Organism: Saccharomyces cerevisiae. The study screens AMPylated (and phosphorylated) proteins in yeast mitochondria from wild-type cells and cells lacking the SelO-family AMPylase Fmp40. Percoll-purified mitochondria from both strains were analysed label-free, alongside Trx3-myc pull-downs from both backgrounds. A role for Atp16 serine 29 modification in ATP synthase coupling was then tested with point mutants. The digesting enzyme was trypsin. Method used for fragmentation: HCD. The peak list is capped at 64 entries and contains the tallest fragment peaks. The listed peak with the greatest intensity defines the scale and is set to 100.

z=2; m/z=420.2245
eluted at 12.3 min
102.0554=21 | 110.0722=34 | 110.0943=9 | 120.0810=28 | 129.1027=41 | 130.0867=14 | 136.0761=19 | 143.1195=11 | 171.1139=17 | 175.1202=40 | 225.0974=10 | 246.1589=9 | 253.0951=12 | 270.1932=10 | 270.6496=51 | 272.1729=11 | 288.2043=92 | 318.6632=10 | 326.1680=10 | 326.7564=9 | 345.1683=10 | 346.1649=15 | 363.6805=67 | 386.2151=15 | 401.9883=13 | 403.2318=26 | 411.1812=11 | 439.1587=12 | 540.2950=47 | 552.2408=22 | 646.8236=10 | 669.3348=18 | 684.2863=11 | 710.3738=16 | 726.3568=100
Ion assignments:
  175.1202 y(1)+
  288.2043 y(2)+
  403.2318 y(3)+
  540.2950 y(4)+
  270.6496 y(4)++
  669.3348 y(5)+
  726.3568 y(6)+
  363.6805 y(6)++
  171.1139 b(2)+
  552.2408 b(5)+
  270.1932 y(2)-H2O+
  326.1680 y(5)-H2O++
  143.1195 a(2)+
  225.0974 internal-HD-CO
  253.0951 internal-HD
  439.1587 internal-GEHD
  102.0554 immonium E
  110.0722 immonium H
Putative IDs:
#1 IGEHDLR - secure, 99%
Theoretical neutral mass: 838.4297 Da | Error: +5.6 ppm | Matched intensity: 70% | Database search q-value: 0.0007 | Species: Saccharomyces cerevisiae | Measured neutral mass: 838.434 Da | Cleavage: one end was not made by the enzyme